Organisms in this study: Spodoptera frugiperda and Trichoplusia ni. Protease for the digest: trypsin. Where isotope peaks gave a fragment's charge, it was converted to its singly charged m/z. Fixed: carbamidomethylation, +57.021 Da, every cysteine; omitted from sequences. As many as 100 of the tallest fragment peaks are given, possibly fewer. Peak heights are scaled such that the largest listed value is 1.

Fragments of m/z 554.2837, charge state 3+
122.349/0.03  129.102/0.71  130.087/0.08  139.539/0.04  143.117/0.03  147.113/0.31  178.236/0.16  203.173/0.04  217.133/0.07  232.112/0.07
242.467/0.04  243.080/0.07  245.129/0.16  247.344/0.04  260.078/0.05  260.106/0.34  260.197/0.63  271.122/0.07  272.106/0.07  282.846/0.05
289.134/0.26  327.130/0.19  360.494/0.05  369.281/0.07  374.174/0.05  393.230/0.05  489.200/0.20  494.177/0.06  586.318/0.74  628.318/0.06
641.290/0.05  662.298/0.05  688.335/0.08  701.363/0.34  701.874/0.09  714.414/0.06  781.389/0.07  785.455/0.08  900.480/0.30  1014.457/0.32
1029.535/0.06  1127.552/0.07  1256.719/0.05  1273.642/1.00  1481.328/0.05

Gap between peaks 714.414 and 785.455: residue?
For a gap of 71.041, the match is alanine (A), with residue mass 71.037.

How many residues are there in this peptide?
Residues: 14.

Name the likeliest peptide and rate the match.
VCKPFEN[Deamidated]AKPNDIK
P(correct): 99%
Other candidates: none close

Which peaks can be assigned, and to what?
y1-H2O at 129.10 | y1-NH3 at 130.09 | y1 at 147.11 | int PF-CO at 217.13 | a2 at 232.11 | int PF at 245.13 | b2 at 260.11 | y2 at 260.20 | int CK at 289.13 | int PND at 327.13 | int PFE at 374.17 | y7²⁺ at 393.23 | int PFEN[Deamidated] at 489.20 | y5 at 586.32 | y11-H2O²⁺ at 628.32 | y6 at 714.41 | y13²⁺ at 781.39 | y7 at 785.46 | y8 at 900.48 | y11 at 1273.64

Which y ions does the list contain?
y1, y2, y5, y6, y7, y8, y11 and y13.

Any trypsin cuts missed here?
The peptide contains none.

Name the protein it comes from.
Serine protease K12H4.7 (LOC113496074, A0A7E5VRR0, Trichoplusia ni), residues 255 to 268.